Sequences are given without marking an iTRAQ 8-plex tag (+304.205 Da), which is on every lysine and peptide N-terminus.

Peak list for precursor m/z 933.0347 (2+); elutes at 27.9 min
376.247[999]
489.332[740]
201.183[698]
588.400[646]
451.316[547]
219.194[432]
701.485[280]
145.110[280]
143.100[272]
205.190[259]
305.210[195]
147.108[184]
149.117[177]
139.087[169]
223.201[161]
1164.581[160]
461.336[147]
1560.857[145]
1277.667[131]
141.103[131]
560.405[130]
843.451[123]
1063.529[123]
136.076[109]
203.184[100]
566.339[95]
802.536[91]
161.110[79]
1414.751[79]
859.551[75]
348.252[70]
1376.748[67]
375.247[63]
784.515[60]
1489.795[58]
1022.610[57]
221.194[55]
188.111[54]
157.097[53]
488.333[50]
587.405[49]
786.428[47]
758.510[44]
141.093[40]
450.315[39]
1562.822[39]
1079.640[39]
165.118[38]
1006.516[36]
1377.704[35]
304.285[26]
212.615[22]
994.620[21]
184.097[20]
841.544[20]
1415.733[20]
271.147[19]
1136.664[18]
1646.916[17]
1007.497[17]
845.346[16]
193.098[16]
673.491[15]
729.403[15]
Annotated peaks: 376.247 (b1) | 489.332 (b2) | 588.400 (b3) | 451.316 (y1) | 701.485 (b4) | 305.210 (cleaved tag) | 1164.581 (y8) | 461.336 (a2) | 1277.667 (y9) | 560.405 (a3) | 843.451 (y5) | 1063.529 (y7) | 136.076 (imm(Y)) | 566.339 (y2) | 802.536 (b5) | 1414.751 (b11) | 859.551 (b6) | 348.252 (a1) | 1376.748 (y10) | 784.515 (b5-H2O) | 1489.795 (y11) | 1022.610 (b7) | 786.428 (y4) | 1079.640 (b8) | 1006.516 (y6) | 994.620 (a7) | 841.544 (b6-H2O) | 1136.664 (b9) | 673.491 (a4) | 729.403 (y3)
Shortlist: {"ALVLTGYGGYDK": 0.99}
Mods: only the fixed ones
Formula: C72[13C]14H137N19[15N]2O24
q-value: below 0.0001
Taxon: Acanthochromis polyacanthus
Observed mass: 1864.055 Da

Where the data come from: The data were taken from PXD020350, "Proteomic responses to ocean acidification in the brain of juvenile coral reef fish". Sample organism: Acanthochromis polyacanthus. Sample details: material: whole brain; time: juvenile, 5 weeks old; extract: protein, tryptic peptides, SCX fractionated; mixed channels: control and elevated CO2 (short-term, long-term, inter-generational) for sensitive and tolerant parental phenotypes. Peptides were generated by digestion with trypsin. Note that the instrument was Q Exactive HF.